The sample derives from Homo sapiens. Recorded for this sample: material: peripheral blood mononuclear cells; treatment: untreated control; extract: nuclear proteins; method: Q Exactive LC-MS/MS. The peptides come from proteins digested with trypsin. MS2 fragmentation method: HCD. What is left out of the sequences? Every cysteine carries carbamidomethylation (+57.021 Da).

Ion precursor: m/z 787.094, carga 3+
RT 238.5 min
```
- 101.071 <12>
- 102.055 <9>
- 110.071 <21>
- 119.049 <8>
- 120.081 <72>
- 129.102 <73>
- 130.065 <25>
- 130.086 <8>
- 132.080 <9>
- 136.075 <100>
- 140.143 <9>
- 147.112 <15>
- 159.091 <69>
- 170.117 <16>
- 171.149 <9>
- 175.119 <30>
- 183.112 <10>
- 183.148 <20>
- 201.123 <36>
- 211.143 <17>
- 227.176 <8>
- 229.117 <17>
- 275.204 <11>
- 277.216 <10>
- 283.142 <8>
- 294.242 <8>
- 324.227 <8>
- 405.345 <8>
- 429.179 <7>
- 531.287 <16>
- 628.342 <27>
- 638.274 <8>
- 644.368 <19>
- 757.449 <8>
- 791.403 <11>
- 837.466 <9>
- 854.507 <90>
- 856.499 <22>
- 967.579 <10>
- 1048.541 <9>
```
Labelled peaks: 175.119 [y1 +R]; 531.287 [y4 +LNE]; 644.368 [y5 +L]; 757.449 [y6 +I]; 854.507 [y7 +P]; 967.579 [y8 +L]; 837.466 [y7-NH3]; 101.071 [a1]; 183.148 [LP-CO internal]; 201.123 [VE-CO internal]; 211.143 [LP internal]; 227.176 [LL internal]; 229.117 [VE internal]; 324.227 [LPI internal]; 102.055 [E immonium]; 136.075 [Y immonium]; 159.091 [W immonium]
Top hit: QGASVETLLGYSWLPILLNER - 90%
Elemental formula: C108H171N27O32
Matched intensity: 54%
Backbone bonds with an ion: 6 of 20
Protein match: Dedicator of cytokinesis protein 8 (DOCK8, Q8NF50)
Protein positions: 658-678
Measured neutral mass: 2358.260 Da